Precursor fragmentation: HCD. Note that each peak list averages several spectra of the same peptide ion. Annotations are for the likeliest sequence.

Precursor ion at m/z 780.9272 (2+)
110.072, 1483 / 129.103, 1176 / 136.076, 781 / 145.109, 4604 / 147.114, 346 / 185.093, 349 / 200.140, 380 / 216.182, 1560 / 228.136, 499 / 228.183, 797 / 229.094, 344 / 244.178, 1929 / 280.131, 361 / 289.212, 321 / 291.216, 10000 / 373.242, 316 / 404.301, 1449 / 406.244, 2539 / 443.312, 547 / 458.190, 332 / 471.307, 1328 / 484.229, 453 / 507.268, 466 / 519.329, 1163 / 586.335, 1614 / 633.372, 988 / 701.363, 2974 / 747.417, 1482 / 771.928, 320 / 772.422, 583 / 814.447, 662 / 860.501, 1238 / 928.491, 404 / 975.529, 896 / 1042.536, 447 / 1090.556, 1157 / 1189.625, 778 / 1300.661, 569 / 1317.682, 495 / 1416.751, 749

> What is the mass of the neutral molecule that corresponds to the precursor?
In daltons, 1559.840, from (m/z − 1.00728) × 2.

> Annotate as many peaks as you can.
y1+ +K(itraq4) (291.216) | y2+ +D (406.244) | y3+ +I (519.329) | y4+ +N (633.372) | y5+ +N (747.417) | y6+ +I (860.501) | y7+ +D (975.529) | y8+ +D (1090.556) | y9+ +V (1189.625) | y10+ +Q (1317.682) | b1+ +(itraq4)-V (244.178) | b3+ +QV (471.307) | b4+ +D (586.335) | b5+ +D (701.363) | b6+ +I (814.447) | b7+ +N (928.491) | b8+ +N (1042.536) | y10-NH3+ (1300.661) | a1+ (216.182) | a3+ (443.312) | p-H2O++ (771.928) | p-NH3++ (772.422) | internal QV-CO (200.140) | internal QV (228.136) | internal NN (229.094) | internal QVDD (458.190) | intact tag (145.109)

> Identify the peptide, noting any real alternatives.
(itraq4)-VQVDDINNIDK(itraq4) (prob. 99%)